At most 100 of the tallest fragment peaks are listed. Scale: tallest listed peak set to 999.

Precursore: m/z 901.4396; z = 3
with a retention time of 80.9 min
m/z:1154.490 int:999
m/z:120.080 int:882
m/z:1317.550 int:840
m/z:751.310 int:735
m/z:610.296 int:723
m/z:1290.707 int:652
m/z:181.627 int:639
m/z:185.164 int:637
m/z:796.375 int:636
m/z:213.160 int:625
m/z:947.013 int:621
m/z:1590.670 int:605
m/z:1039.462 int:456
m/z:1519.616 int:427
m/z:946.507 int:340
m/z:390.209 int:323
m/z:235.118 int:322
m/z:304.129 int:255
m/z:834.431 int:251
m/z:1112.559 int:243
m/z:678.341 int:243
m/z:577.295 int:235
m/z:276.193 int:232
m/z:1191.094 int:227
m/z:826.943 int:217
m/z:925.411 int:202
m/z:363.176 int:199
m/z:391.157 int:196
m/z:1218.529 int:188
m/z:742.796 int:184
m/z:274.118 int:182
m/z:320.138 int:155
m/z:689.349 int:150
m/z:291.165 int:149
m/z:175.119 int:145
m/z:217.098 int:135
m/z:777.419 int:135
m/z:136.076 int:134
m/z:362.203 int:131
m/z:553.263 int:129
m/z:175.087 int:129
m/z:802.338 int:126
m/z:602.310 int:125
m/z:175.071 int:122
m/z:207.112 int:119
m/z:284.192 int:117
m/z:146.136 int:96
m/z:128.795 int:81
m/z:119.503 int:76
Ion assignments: 120.080 [immonium F]; 1290.707 [y14]; 947.013 [y20++ isotope]; 946.507 [y20++]; 304.129 [b3-H2O]; 834.431 [y10]; 678.341 [y8]; 577.295 [y7]; 1191.094 [y25++]; 826.943 [y17++]; 363.176 [int. PHQ]; 391.157 [b4-H2O]; 291.165 [y3]; 777.419 [y9]; 362.203 [y4]; 602.310 [int. PAAPHQ]; 175.071 [b2]
Call: SSFSATDDPAAPHQPFVIGVTGGTASGK
Certainty: good
Modifications: none | Precursor mass error: -0.5 ppm | Bonds covered: 11 of 27 | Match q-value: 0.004 | Protein: Uridine/cytidine kinase UKL1, chloroplastic (UKL2, Q9LK34) | Protein positions: 48-75 | Organism: Arabidopsis thaliana | Neutral mass: 2701.297 Da | Cleavage: one end was not made by the enzyme

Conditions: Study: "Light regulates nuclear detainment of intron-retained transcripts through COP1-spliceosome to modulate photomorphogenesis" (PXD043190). Sampled organism(s): Arabidopsis thaliana. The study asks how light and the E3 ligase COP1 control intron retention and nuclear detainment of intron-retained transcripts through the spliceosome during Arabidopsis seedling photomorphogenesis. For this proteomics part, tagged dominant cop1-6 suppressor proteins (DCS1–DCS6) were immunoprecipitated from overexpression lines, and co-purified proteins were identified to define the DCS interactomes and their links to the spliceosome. Recorded for this sample: genotype: DCS3 overexpression (HA tag); treatment: immunoprecipitation bait DCS3 (HA tag). Proteins were cut into peptides with trypsin. The mass spectrometer used was Orbitrap Fusion, with HCD as the fragmentation method.